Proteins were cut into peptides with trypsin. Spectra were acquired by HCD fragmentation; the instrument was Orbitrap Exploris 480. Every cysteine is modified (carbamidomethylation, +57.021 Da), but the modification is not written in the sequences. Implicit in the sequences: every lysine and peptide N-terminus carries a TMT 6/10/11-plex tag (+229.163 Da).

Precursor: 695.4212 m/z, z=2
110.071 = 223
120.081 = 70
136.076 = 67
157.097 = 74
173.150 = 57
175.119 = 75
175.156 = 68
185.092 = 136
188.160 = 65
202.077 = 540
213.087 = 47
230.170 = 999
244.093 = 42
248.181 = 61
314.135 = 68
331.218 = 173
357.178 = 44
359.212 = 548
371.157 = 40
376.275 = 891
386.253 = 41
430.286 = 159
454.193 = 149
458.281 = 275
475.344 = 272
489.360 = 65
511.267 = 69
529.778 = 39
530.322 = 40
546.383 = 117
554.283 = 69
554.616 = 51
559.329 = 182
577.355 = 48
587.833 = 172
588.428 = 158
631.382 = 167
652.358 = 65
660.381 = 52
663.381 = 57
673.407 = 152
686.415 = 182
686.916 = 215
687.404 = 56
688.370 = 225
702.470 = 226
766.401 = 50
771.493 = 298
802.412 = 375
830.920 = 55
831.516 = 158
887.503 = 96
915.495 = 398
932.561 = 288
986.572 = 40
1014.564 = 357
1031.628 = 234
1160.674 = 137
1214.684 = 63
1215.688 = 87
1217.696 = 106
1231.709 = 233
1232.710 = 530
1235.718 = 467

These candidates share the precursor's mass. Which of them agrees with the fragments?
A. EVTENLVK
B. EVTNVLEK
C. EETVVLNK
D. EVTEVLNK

The answer is A, EVTENLVK. The counts of b and y ions that match are 14 for A, 8 for B, 6 for C and 10 for D.

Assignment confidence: very high
Identified fragments:
- 376.275: y1+
- 475.344: y2+
- 588.428: y3+
- 702.470: y4+
- 831.516: y5+
- 932.561: y6+
- 1031.628: y7+
- 359.212: b1+
- 458.281: b2+
- 559.329: b3+
- 688.370: b4+
- 802.412: b5+
- 915.495: b6+
- 1014.564: b7+
- 331.218: a1+
- 430.286: a2+
- 887.503: a6+
- 986.572: a7+
- 686.415: prec-H2O++
- 244.093: internal-EN
- 357.178: internal-ENL
- 230.170: intact tag
- 686.916: prec-H2O++ 13C